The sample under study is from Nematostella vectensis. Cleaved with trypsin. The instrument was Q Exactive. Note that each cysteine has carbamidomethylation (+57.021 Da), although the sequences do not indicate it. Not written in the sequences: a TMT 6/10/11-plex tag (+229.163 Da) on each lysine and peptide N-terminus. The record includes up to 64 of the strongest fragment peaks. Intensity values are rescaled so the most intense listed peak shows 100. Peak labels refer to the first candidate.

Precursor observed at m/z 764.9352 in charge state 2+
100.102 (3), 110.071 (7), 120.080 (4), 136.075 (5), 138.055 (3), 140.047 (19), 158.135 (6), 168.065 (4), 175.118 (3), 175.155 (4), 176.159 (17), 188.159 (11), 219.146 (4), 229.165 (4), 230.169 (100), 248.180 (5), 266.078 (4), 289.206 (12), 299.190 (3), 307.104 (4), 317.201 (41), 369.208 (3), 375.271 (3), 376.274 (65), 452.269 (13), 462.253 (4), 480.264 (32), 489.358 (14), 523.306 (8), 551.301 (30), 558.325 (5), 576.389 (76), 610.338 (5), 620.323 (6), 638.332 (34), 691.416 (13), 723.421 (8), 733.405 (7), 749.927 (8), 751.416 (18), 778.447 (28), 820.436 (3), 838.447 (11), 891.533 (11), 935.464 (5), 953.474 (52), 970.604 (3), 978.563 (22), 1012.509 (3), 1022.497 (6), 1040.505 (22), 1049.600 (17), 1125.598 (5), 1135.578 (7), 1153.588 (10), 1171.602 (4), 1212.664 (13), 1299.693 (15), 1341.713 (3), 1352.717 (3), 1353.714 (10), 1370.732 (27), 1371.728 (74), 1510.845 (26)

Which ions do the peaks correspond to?
376.274 y1, 489.358 y2, 576.389 y3, 691.416 y4, 778.447 y5, 891.533 y6, 978.563 y7, 1049.600 y8, 1212.664 y9, 317.201 b1, 480.264 b2, 551.301 b3, 638.332 b4, 751.416 b5, 838.447 b6, 953.474 b7, 1040.505 b8, 1153.588 b9, 462.253 b2-H2O, 620.323 b4-H2O, 733.405 b5-H2O, 820.436 b6-H2O, 935.464 b7-H2O, 1022.497 b8-H2O, 1135.578 b9-H2O, 289.206 a1, 452.269 a2, 523.306 a3, 610.338 a4, 723.421 a5, 1012.509 a8, 1125.598 a9, 136.075 imm Y, 230.169 cleaved tag

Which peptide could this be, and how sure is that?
{"SYASLSDSIK": 0.99}

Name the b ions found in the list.
b1, b2, b3, b4, b5, b6, b7, b8 and b9.

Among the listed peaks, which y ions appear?
y1, y2, y3, y4, y5, y6, y7, y8 and y9.